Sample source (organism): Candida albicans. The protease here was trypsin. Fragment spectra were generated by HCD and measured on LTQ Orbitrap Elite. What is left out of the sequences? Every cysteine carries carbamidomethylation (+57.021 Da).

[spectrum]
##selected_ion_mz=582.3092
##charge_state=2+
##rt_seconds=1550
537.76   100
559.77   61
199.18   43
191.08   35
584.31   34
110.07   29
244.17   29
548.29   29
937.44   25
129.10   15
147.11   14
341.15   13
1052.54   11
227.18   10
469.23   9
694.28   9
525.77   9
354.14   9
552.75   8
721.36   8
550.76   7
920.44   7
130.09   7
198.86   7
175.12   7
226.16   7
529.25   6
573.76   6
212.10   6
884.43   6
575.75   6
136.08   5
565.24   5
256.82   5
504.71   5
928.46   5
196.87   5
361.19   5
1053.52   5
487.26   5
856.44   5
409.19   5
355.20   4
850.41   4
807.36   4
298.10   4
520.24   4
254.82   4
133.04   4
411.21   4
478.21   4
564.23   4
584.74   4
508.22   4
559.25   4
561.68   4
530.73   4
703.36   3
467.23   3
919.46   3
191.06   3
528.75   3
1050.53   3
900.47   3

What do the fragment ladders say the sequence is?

Precursor (2+) at m/z 582.3092: neutral mass 1162.604 Da.

y ions read from the C-terminal end; the starting point is water plus a proton (19.018):
y1 147.11: +128.09 = K
y2 244.17: +97.06 = P
y4 487.26: +243.09 = maybe D + Q, or E + N, or G + W; order not shown
y5 584.31: +97.05 = P
y6 721.36: +137.05 = H
y7 850.41: +129.05 = E
y8 937.44: +87.03 = S
y9 1050.53: +113.09 = L/I
Final y -> MH+: 113.08 = L/I

In the b series, reading runs from the N-terminus and begins at a proton (1.007):
b2 227.18: +226.17 = a gap consistent with L/I + L/I
b 920.44: +693.26 = an unread stretch
How far from the last b ion to MH+ minus water? 225.16 = maybe K + P; order not shown

Sequence with mass gaps: LLSEHP<243.09>PK. Mass does not tell L from I, so L stands for either.

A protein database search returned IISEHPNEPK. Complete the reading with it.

The gap of 243.09 is NE, calculated 243.086.
Its calculated mass is 1162.598 Da, and the precursor gives 1162.604.

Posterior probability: 0.99
Ions assigned: 147.11 y1 | 244.17 y2 | 487.26 y4 | 584.31 y5 | 721.36 y6 | 361.19 y6^2+ | 850.41 y7 | 937.44 y8 | 469.23 y8^2+ | 1050.53 y9 | 525.77 y9^2+ | 227.18 b2 | 920.44 b8 | 129.10 y1-18 | 130.09 y1-17 | 226.16 y2-18 | 355.20 y3-18 | 703.36 y6-18 | 199.18 a2 | 341.15 int(PNE) | 354.14 int(SEH) | 467.23 int(ISEH) | 478.21 int(EHPN) | 110.07 H immonium